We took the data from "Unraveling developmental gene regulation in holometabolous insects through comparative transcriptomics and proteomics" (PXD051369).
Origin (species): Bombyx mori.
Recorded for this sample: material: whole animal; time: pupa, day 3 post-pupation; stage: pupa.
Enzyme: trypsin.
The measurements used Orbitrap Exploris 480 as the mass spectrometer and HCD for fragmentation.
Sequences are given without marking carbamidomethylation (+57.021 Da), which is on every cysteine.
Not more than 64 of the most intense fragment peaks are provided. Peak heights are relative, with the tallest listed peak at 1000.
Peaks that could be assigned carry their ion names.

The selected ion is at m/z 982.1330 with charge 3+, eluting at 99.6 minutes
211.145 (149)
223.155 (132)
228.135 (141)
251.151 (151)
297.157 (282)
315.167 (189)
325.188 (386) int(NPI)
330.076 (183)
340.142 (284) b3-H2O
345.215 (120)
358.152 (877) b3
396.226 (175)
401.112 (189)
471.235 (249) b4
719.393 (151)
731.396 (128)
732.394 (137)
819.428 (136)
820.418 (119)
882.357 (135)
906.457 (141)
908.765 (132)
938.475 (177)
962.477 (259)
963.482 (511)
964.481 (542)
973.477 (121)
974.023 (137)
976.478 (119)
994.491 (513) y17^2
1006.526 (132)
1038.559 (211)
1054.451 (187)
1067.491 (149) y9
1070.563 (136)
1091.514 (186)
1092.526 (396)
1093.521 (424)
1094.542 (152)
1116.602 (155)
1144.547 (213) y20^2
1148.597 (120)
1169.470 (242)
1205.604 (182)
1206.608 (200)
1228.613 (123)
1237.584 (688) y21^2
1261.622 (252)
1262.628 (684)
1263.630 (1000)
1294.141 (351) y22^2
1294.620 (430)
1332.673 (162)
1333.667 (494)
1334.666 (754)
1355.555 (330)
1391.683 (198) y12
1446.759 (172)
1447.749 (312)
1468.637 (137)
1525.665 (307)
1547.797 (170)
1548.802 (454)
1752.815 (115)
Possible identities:
- GYHLWNADLRPDDNPIEANLGFTCR, probability 90%
Molecular formula: C129H190N38O40S
Precursor mass error: +1.7 ppm
Explained intensity: 23%
Bonds covered: 6 of 24
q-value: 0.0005
Protein: Sarcosine dehydrogenase, mitochondrial (A0A8R2AUL4)
Residues: 753-777
Protein's organism: Bombyx mori
Observed mass: 2943.377 Da